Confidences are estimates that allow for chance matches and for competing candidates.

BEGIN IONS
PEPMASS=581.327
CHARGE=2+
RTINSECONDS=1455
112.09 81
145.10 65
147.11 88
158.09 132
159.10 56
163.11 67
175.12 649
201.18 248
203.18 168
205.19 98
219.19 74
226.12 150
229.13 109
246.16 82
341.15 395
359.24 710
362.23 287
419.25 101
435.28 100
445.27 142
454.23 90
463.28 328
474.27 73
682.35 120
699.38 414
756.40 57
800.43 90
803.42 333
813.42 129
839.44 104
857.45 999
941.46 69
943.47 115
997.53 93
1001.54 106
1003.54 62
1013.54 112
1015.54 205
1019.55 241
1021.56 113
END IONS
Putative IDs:
1. [iTRAQ8plex]-GTPQDLAR	near certain
Mods: an iTRAQ 8-plex tag on the N-terminus; Formula: C42[13C]7H84N15[15N]O16; Theoretical neutral mass: 1160.6456 Da; Explained intensity: 56%; Bond coverage: 6 of 7; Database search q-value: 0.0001
Ion assignments: 175.12 [y1]; 246.16 [y2]; 359.24 [y3]; 474.27 [y4]; 699.38 [y6]; 800.43 [y7]; 362.23 [b1]; 463.28 [b2]; 803.42 [b5]; 158.09 [y1-NH3]; 229.13 [y2-NH3]; 682.35 [y6-NH3]; 445.27 [b2-H2O]; 435.28 [a2]; 226.12 [int(PQ)]; 341.15 [int(PQD)]; 454.23 [int(PQDL)]; 112.09 [imm R-NH3]

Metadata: Taxon: Capra hircus. Sample conditions: strain: Anhui white goat; material: ovary; itraq mix: prepubertal and pubertal ovaries. Proteolytic enzyme: trypsin. MS instrument: Q Exactive HF.